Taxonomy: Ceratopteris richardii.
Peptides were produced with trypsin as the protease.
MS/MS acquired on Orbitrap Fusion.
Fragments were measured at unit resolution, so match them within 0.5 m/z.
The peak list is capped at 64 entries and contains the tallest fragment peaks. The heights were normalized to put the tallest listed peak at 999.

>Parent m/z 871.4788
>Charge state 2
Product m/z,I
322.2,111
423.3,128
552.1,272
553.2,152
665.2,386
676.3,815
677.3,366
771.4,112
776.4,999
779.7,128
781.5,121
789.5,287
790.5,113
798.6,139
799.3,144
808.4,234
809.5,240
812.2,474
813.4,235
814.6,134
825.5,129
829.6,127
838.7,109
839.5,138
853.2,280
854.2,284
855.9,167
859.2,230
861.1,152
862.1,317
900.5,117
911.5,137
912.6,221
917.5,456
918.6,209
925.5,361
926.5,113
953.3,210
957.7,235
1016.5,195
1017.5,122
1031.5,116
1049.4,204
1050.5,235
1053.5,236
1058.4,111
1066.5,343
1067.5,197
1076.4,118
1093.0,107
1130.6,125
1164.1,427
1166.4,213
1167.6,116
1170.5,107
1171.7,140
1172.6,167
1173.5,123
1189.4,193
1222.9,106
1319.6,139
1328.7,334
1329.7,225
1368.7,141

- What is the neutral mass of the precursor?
  1740.943 Da [(m/z − 1.00728) × 2].

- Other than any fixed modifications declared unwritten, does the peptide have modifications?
  The answer is no.

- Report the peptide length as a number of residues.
  16 residues long.

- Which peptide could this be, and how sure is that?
  IADNPTNVQLPGVYIK
Match confidence: high, 99%

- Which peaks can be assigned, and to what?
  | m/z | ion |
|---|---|
| 423.3 | y3 |
| 665.2 | y12^2 |
| 676.3 | y6 |
| 677.3 | y6 M+1 |
| 771.4 | y7-H2O |
| 779.7 | y14^2 |
| 789.5 | y7 |
| 790.5 | y7 M+1 |
| 808.4 | b8-NH3 |
| 825.5 | b8 |
| 862.1 | p-H2O^2 |
| 900.5 | y8-NH3 |
| 917.5 | y8 |
| 918.6 | y8 M+1 |
| 953.3 | b9 |
| 1016.5 | y9 |
| 1017.5 | y9 M+1 |
| 1049.4 | b10-NH3 |
| 1066.5 | b10 |
| 1067.5 | b10 M+1 |
| 1130.6 | y10 |
| 1319.6 | b13 |
| 1328.7 | y12 |
| 1329.7 | y12 M+1 |

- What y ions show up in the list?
  y3, y6, y7, y8, y9, y10, y12 and y14.